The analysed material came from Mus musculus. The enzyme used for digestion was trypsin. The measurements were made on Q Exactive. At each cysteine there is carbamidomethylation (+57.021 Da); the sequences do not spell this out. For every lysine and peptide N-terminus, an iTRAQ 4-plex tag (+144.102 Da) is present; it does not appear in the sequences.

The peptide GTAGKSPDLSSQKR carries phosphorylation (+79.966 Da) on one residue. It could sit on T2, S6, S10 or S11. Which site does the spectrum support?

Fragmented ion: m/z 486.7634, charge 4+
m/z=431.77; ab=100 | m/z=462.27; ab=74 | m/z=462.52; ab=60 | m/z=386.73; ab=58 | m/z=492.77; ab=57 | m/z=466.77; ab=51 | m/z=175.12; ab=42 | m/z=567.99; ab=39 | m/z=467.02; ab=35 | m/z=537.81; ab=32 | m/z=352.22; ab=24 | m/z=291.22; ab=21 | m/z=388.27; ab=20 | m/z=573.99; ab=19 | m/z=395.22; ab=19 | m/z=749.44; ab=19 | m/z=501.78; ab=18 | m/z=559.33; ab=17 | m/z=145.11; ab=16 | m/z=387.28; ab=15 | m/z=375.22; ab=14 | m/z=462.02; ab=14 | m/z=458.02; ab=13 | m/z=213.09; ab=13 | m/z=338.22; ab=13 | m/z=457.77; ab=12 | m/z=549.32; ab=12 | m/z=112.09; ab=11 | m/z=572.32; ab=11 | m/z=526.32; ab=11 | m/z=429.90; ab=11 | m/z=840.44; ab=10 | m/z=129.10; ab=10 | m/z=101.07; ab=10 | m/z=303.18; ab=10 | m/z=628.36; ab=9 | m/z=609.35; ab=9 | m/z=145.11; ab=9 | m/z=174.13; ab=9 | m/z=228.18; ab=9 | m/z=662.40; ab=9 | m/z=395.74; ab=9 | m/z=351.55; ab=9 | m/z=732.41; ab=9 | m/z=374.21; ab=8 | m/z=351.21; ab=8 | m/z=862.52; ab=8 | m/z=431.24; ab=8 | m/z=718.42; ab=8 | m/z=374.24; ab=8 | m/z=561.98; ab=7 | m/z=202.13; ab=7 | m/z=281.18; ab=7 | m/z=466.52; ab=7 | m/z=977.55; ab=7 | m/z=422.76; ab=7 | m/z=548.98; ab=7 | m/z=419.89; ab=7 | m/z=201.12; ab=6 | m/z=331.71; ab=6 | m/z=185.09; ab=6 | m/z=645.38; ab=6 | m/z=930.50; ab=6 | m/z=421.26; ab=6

ion(s): b2 at 303.18, b5^2 at 352.22 and b3 at 374.21 | fits: S6 | does not fit: T2. The observation of y6^2 at 431.77, y8^2 at 537.81 and y5 at 749.44 is consistent with S6 and inconsistent with S10. The assignment to S6 agrees with y6^2 at 431.77, y8^2 at 537.81 and y5 at 749.44, while the assignment to S11 does not. Modification site S6, peptide GTAGKS[+79.9663]PDLSSQKR.

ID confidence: 99%
Fragment ions:
175.12	y1
662.40	y4
331.71	y4^2
749.44	y5
375.22	y5^2
862.52	y6
431.77	y6^2
977.55	y7
537.81	y8^2
202.13	b1
303.18	b2
374.21	b3
431.24	b4
352.22	b5^2
645.38	y4-NH3
732.41	y5-NH3
422.76	y6-H2O^2
572.32	y9-H3PO4^2
386.73	b6-H3PO4^2
492.77	b8-H3PO4^2
549.32	b9-H3PO4^2
174.13	a1
462.27	precursor-H3PO4^4
185.09	internal PD-CO
201.12	internal LS
213.09	internal PD
101.07	imm. Q
112.09	imm. R-NH3
145.11	cleaved tag
462.52	precursor-H3PO4^4 isotope